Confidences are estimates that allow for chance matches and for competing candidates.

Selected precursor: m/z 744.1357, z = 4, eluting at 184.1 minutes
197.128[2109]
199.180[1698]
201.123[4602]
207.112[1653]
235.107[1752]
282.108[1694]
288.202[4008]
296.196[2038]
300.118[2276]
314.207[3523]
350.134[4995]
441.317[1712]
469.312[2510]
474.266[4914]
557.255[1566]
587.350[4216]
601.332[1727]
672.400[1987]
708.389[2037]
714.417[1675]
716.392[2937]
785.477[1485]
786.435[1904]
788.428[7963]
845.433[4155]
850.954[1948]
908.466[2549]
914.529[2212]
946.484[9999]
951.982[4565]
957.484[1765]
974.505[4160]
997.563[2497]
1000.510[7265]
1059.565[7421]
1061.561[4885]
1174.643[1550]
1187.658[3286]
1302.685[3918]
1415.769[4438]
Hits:
#1 KVAGIGFDWPSDEGVLDKLTEEIGELR [0.99]
PTMs: none | Calculated monoisotopic mass: 2972.5131 Da | Mass error: +0.2 ppm | Explained intensity: 69% | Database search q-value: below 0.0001 | Protein's organism: Chlorobaculum tepidum | Order not fixed by the main ion series: K1-I5, G6-D8, G14-V15, G24-E25, L26-R27
Peak labels: 282.108 -> internal PSD-H2O, 288.202 -> y(2), 300.118 -> internal PSD, 441.317 -> a(5), 469.312 -> b(5), 474.266 -> y(4), 587.350 -> y(5), 708.389 -> y(12)(2+), 716.392 -> y(6), 786.435 -> y(14)(2+), 788.428 -> b(8), 845.433 -> y(7), 850.954 -> y(15)(2+), 908.466 -> y(16)(2+), 946.484 -> y(8), 951.982 -> y(17)(2+), 957.484 -> b(9)-NH3, 974.505 -> b(9), 1000.510 -> y(18)(2+), 1059.565 -> y(9), 1187.658 -> y(10), 1302.685 -> y(11), 1415.769 -> y(12)
Likely also present: TVLIM(ox)ELINNIAK, 2+, precursor 744.43. Ions: 201.123 -> b(2), 314.207 -> b(3), 672.400 -> y(6), 914.529 -> y(8), 1061.561 -> y(9), 1174.643 -> y(10)

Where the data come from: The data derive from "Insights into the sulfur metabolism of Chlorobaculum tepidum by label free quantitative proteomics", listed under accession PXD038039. The sample comes from Chlorobaculum tepidum TLS. Recorded for this sample: material: whole cell lysate; time: 20 hours post incubation. The peptides come from proteins digested with trypsin. Fragmentation was done with HCD.